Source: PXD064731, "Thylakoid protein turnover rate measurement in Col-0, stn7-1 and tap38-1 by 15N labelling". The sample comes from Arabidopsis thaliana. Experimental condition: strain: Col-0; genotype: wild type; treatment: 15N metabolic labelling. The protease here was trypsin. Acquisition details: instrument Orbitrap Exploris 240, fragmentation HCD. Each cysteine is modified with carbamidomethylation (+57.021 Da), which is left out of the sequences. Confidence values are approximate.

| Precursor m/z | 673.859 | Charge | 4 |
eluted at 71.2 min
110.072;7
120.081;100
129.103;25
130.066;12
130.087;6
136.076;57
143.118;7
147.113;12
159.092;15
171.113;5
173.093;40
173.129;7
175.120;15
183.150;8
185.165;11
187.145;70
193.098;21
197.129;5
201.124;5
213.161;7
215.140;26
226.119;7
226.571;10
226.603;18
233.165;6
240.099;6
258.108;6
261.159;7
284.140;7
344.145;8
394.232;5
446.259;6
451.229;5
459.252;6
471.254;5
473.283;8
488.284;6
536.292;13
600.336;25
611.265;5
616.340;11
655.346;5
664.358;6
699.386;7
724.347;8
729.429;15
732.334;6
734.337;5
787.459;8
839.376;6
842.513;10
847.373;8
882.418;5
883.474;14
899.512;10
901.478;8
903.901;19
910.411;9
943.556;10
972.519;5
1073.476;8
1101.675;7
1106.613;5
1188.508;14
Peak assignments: {"y_1": 147.113, "y_4": 488.284, "y_5": 616.340, "y_6": 729.429, "y_7": 842.513, "y_8": 943.556, "y_9": 1106.613, "b_6": 600.336, "b_8": 883.474, "y_1-18": 129.103, "y_1-17": 130.087, "y_4-17": 471.254, "immonium F": 120.081, "immonium Y": 136.076, "immonium W": 159.092}
Proposed peptide: KVSGEVPWFGIEQEYTLLQQNVK
Assignment confidence: fairly confident
Intensity explained: 38%
Cleavages seen: 9 of 22
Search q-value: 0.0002
Measured neutral mass: 2691.407 Da
Apparently also in the isolation window: TIIDDFKDYADLCFER, 3+, precursor 674.32. Ions: y_1 175.120, b_2 215.140, y_3 451.229, y_4 611.265, y_5 724.347, y_6 839.376, y_7 910.411, y_8 1073.476, y_9 1188.508